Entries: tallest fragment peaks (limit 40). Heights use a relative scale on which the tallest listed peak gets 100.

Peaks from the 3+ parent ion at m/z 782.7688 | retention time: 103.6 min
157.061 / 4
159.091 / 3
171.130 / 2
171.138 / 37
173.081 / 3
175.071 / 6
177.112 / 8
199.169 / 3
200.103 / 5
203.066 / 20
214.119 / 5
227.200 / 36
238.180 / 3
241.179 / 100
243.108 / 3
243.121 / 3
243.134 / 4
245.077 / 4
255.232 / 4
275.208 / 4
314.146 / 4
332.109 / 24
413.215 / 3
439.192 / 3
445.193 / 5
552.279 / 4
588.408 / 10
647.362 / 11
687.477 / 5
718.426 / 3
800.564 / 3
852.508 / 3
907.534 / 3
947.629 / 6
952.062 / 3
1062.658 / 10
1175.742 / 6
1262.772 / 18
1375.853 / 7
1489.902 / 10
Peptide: SDELAQNVNLSIN(+0.98)FLVSLLKK
Probability: 99%
Modified residues: deamidation on N13 | Share of listed intensity explained: 37% | Bonds covered: 13 of 20 | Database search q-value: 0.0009 | From protein: Large ribosomal subunit protein uL1 (RpL10Ab, Q9VTP4) | Protein positions: 176-196 | Species: Drosophila melanogaster
Marked peaks:
157.061 / 4 = n/a
159.091 / 3 = n/a
171.130 / 2 = n/a
171.138 / 37 = n/a
173.081 / 3 = n/a
175.071 / 6 = a2
177.112 / 8 = n/a
199.169 / 3 = n/a
200.103 / 5 = n/a
203.066 / 20 = b2
214.119 / 5 = n/a
227.200 / 36 = n/a
238.180 / 3 = n/a
241.179 / 100 = n/a
243.108 / 3 = n/a
243.121 / 3 = n/a
243.134 / 4 = n/a
245.077 / 4 = n/a
255.232 / 4 = n/a
275.208 / 4 = y2
314.146 / 4 = AQN internal
332.109 / 24 = b3
413.215 / 3 = AQNV internal
439.192 / 3 = n/a
445.193 / 5 = b4
552.279 / 4 = n/a
588.408 / 10 = y5
647.362 / 11 = n/a
687.477 / 5 = y6
718.426 / 3 = n/a
800.564 / 3 = y7
852.508 / 3 = n/a
907.534 / 3 = y16-NH3²⁺
947.629 / 6 = y8
952.062 / 3 = n/a
1062.658 / 10 = y9
1175.742 / 6 = y10
1262.772 / 18 = y11
1375.853 / 7 = y12
1489.902 / 10 = y13

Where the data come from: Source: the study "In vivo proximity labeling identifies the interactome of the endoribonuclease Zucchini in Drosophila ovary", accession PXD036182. The sample analysed here came from Drosophila melanogaster. Sample conditions: material: ovary; extract: streptavidin-enriched biotinylated peptides. Protein digestion was performed with trypsin. Peptides were fragmented with HCD and the spectra were recorded on Orbitrap Eclipse.